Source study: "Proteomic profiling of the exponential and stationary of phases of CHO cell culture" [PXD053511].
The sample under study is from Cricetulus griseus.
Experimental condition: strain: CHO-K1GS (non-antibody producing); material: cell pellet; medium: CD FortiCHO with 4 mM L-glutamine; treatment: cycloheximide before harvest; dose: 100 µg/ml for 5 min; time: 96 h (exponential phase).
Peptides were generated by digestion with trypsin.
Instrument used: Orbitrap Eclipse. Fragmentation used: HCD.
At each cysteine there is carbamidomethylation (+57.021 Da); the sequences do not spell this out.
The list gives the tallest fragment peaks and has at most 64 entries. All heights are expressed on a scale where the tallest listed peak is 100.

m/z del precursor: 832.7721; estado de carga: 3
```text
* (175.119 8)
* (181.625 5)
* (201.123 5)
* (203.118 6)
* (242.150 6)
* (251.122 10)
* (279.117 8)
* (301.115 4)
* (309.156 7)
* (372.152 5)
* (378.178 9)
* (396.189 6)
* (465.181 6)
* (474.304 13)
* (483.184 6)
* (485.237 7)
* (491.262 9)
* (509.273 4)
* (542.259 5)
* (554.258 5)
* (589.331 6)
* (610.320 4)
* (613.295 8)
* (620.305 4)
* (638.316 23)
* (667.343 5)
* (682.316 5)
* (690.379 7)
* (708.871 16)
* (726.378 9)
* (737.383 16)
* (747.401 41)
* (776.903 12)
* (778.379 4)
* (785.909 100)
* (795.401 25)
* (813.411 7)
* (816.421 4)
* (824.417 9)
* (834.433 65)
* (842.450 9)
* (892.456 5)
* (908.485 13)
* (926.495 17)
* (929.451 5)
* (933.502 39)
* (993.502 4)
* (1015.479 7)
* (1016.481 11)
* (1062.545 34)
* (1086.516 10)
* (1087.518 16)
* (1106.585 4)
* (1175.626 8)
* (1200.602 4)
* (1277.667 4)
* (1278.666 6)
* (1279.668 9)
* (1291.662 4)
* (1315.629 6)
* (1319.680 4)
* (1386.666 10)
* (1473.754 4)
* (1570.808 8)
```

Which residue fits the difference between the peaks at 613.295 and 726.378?
Between the peaks lies a gap of 113.083, matching leucine or isoleucine (L/I), for which the residue mass is 113.084.

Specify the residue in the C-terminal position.
Arginine, written R.

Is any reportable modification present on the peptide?
The answer is no.

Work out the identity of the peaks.
175.12 (y1 +R), 474.30 (y4 +SIV), 589.33 (y5 +D), 690.38 (y6 +T), 747.40 (y7 +G), 834.43 (y8 +S), 933.50 (y9 +V), 1062.55 (y10 +E), 1175.63 (y11 +L), 1319.68 (y13 +GS), 708.87 (y14²⁺ +P), 1473.75 (y15 +G), 737.38 (y15²⁺), 1570.81 (y16 +P), 785.91 (y16²⁺), 842.45 (y17²⁺ +I), 242.15 (b2 +LQ), 542.26 (b5 +DGQ), 613.30 (b6 +A), 726.38 (b7 +L), 813.41 (b8 +S), 926.50 (b9 +I), 816.42 (y8-H2O), 776.90 (y16-H2O²⁺), 396.19 (b4-H2O), 795.40 (b8-H2O), 908.49 (b9-H2O), 201.12 (int(LS)), 301.12 (int(QDG)), 309.16 (int(PGPG)), 372.15 (int(DGQA)), 509.27 (int(PGPGSL))

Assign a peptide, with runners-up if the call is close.
LQDGQALSIPGPGSLEVSGTDSIVR [confident]

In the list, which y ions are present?
y1, y4, y5, y6, y7, y8, y9, y10, y11, y13, y14, y15, y16 and y17.

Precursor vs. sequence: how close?
We calculate m/z 832.7695, so the error is +3.1 ppm.

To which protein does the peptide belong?
Monofunctional C1-tetrahydrofolate synthase, mitochondrial (Mthfd1l, G3GU10), residues 49 to 73.

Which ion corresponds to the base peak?
m/z 785.909 = y16²⁺; the last 16 residues (PGPGSLEVSGTDSIVR), charge 2+.